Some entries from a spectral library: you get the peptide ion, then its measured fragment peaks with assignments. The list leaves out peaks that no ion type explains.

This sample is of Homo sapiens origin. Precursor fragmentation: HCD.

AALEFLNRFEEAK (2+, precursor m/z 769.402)
BEGIN PEAKS
'115.087': 361 a2
'120.081': 427 Imm-F
'129.102': 825 y1-H2O
'130.086': 563 y1-NH3
'143.081': 393 b2
'147.113': 803 y1
'200.139': 151 y2-H2O
'201.123': 281 y2-NH3
'215.139': 178 int LE-CO
'218.149': 999 y2
'243.133': 390 int LE
'256.165': 610 b3
'329.181': 294 y3-H2O
'347.191': 201 y3
'385.207': 238 b4
'577.300': 161 y9^2+
'641.820': 221 y10^2+
'698.365': 424 y11^2+
'779.409': 154 y6
'893.446': 329 y7
'1006.528': 409 y8
'1153.598': 623 y9
'1191.620': 303 b10
'1265.613': 174 y10-NH3
'1282.638': 439 y10
'1320.665': 560 b11
'1391.680': 188 b12
END PEAKS
Estimated probability: 0.99

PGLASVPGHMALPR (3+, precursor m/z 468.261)
BEGIN PEAKS
'110.072': 267 Imm-H
'127.088': 99 a2
'155.082': 419 b2
'242.151': 43 int GLA
'255.146': 90 y2-NH3
'268.166': 204 b3
'272.174': 56 y2
'292.141': 113 int PGH
'339.204': 86 b4
'362.701': 400 y6^2+
'385.258': 56 y3
'439.739': 999 y8^2+
'456.295': 296 y4
'587.339': 428 y5
'781.416': 208 y7
'878.471': 952 y8
END PEAKS
Estimated probability: 0.99

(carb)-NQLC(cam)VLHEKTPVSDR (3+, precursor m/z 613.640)
BEGIN PEAKS
'158.056': 157 b1
'175.119': 999 y1
'197.127': 117 int PV
'251.150': 165 int LH
'258.119': 97 a2
'267.109': 113 int HE
'269.087': 383 b2-NH3
'286.114': 581 b2
'287.153': 323 y5^2+
'373.190': 101 int LC(cam)V
'399.197': 123 b3
'534.777': 471 y9^2+
'573.299': 962 y5
'591.318': 145 y10^2+
'591.823': 162 y10^2+ isotope
'640.855': 185 y11^2+
'674.343': 543 y6
'712.357': 114 y12-NH3^2+
'720.870': 407 y12^2+
'777.404': 278 y13^2+
'802.443': 389 y7
'931.478': 590 y8
'1068.548': 359 y9
END PEAKS
Estimated probability: 0.90